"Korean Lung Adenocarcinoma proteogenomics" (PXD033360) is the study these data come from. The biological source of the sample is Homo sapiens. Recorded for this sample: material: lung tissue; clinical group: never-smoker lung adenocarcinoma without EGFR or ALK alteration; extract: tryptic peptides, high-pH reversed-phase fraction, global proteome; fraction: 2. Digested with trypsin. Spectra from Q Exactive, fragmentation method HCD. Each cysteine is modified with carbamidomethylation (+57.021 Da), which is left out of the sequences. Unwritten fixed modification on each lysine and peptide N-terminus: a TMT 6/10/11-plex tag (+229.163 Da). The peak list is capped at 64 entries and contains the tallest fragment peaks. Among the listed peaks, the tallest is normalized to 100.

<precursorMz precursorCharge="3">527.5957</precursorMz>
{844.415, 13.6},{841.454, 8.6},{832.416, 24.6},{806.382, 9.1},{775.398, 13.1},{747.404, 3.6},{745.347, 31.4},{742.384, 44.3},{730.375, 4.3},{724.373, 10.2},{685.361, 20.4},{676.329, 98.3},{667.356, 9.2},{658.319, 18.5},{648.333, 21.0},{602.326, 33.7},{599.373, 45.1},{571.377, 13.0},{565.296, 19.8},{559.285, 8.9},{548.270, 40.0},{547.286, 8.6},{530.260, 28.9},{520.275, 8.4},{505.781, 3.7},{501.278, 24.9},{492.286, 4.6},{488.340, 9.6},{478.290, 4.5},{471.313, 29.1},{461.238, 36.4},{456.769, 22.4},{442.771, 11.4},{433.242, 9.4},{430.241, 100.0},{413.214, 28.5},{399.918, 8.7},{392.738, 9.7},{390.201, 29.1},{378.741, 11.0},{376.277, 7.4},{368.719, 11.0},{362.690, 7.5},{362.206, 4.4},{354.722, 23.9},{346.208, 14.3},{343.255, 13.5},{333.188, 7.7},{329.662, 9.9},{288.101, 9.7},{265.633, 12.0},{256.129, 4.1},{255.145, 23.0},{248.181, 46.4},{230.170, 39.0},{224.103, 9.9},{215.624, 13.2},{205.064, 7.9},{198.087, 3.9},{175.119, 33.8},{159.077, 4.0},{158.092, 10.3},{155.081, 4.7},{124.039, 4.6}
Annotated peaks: 155.08 [PG internal] | 158.09 [y1-17] | 159.08 [AS internal] | 175.12 [y1] | 205.06 [GM(ox) internal] | 215.62 [y4^2] | 230.17 [intact tag] | 256.13 [PGT internal] | 333.19 [y3] | 362.21 [a1] | 390.20 [b1] | 413.21 [y4-17] | 430.24 [y4] | 433.24 [a2] | 461.24 [b2] | 501.28 [y5] | 520.28 [a3] | 530.26 [b3-18] | 548.27 [b3] | 602.33 [y6] | 648.33 [a4] | 658.32 [b4-18] | 676.33 [b4] | 685.36 [y7-64] | 742.38 [y8-64] | 747.40 [a5] | 775.40 [b5] | 806.38 [y8] | 832.42 [b6] | 841.45 [y9-64]
Candidates, best first:
- CASQVGM(ox)TAPGTR (very strong)
Mods: oxidation on M7; Formula: C60[13C]4H110N19[15N]O22S2; Error: +0.2 ppm; Matched intensity: 61%; Cleavages seen: 11 of 12; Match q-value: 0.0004; Protein: Calponin-2 (CNN2, Q99439); Position in protein: 215-227; Taxon: Homo sapiens; Precursor neutral mass: 1579.765 Da; Order taken from the database: G11-T12